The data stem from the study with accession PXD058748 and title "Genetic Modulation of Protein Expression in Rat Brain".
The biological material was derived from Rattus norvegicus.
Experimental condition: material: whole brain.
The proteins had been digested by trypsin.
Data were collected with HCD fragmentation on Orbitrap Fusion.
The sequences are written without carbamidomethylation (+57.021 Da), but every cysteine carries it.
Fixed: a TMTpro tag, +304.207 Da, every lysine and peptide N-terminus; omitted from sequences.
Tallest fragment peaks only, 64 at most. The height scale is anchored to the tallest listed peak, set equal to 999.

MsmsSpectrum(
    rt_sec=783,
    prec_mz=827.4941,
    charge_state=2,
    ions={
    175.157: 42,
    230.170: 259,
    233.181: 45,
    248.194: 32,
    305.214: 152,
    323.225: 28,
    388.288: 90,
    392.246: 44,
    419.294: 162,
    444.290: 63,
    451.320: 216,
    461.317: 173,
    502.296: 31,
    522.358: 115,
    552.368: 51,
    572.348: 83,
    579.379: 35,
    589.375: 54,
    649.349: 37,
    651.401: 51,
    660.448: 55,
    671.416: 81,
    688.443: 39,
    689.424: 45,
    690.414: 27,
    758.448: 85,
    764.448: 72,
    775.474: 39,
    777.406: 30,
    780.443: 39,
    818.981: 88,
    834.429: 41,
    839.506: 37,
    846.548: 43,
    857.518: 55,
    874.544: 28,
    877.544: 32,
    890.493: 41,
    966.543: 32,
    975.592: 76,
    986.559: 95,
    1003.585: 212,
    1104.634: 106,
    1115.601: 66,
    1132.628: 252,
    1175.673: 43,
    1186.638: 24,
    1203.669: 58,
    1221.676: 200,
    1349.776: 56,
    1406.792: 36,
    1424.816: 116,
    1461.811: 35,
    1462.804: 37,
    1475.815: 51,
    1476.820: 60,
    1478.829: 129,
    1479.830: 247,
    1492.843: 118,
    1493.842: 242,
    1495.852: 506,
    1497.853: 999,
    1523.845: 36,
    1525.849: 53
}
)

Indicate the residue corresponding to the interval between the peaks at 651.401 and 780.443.
The gap is 129.042, which matches glutamate (E), residue mass 129.043.

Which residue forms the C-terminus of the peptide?
The residue is lysine (K).

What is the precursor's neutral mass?
Evaluating 2 × (m/z − 1.00728) gives 1652.974 Da.

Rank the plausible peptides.
RQVSVEEAK - confident, 99%

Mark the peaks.
305.21  whole tag
451.32  y1
461.32  b1
502.30  b6++
522.36  y2
572.35  b2-NH3
589.38  b2
651.40  y3
660.45  a3
671.42  b3-NH3
688.44  b3
758.45  b4-NH3
775.47  b4
780.44  y4
818.98  prec-NH3++
846.55  a5
857.52  b5-NH3
874.54  b5
966.54  y6
975.59  a6
986.56  b6-NH3
1003.59  b6
1104.63  a7
1115.60  b7-NH3
1132.63  b7
1175.67  a8
1186.64  b8-NH3
1203.67  b8